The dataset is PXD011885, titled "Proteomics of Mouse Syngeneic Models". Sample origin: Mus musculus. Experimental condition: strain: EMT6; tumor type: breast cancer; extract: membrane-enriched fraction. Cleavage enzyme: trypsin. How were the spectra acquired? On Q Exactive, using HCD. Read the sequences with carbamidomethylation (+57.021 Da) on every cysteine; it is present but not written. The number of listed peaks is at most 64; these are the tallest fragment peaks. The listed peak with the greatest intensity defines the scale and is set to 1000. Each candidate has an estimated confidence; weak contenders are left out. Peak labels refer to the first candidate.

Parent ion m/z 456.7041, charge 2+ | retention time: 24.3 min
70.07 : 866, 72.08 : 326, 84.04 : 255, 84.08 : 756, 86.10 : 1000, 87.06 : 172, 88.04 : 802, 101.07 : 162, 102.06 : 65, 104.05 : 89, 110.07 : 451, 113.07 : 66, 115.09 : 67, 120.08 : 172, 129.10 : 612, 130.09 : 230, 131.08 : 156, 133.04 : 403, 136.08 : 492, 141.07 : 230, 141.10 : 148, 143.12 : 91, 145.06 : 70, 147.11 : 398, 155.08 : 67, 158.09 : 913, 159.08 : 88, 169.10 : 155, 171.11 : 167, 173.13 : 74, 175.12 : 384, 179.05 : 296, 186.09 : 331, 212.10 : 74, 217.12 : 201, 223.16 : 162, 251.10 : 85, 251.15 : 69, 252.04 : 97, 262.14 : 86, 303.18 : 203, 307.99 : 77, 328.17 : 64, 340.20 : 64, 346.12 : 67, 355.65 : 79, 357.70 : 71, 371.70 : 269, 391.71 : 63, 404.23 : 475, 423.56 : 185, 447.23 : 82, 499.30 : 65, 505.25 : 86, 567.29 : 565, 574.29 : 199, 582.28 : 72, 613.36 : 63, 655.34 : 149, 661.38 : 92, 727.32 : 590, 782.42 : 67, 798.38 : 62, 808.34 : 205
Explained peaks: y1 175.12 | y3 303.18 | y4 404.23 | y5 567.29 | y6 727.32 | b2 186.09 | b3 346.12 | y6-NH3^2+ 355.65 | a1 87.06 | a2 158.09 | immonium C(cam) 133.04 | immonium Y 136.08
Best match: NACYTGAR
ID confidence: secure
Mods: only the fixed ones | Formula: C36H57N13O13S | Calculated mass: 911.3920 Da | Mass error: +1.9 ppm | Bond coverage: 5 of 7 | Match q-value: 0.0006 | Protein: Plexin-B2 (Plxnb2, B2RXS4) | Location: 329-336 | Taxon: Mus musculus | Order not fixed by the main ion series: N1-A2, G6-A7